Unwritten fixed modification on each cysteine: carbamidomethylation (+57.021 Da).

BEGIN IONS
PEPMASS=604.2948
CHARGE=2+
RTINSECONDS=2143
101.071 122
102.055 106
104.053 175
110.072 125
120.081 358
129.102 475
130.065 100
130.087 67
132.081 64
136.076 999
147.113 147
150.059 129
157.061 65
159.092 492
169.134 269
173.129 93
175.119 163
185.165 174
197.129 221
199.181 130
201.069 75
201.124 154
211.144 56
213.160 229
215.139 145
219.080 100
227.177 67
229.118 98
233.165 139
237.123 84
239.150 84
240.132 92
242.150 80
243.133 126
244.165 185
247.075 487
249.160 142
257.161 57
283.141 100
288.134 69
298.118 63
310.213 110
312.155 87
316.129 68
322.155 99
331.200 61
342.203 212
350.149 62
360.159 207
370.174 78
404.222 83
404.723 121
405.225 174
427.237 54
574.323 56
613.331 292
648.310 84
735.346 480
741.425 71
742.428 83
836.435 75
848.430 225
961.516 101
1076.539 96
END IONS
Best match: MDLLSNEMVR
Posterior probability: 0.99
Monoisotopic mass: 1206.5737 Da
Precursor error: +1.1 ppm
Share of listed intensity explained: 26%
Protein match: FACT complex subunit SPT16 (SPT16, P32558)
Location: 195-204
Protein's organism: Saccharomyces cerevisiae
Measured neutral mass: 1206.575 Da
Termini: one end was not made by the enzyme
Peak labels:
y1 175.119
y3 405.225
y5 648.310
y6 735.346
y7 848.430
y8 961.516
y9 1076.539
b2 247.075
b3 360.159
y2-NH3 257.161
a2 219.080
DLL internal 342.203
imm(E) 102.055
imm(M) 104.053

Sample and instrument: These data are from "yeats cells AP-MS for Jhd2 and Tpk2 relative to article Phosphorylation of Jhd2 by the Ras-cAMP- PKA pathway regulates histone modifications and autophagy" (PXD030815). In terms of species, the sample is from Saccharomyces cerevisiae. The proteins were cleaved with trypsin. How were the spectra acquired? On Q Exactive HF, using HCD.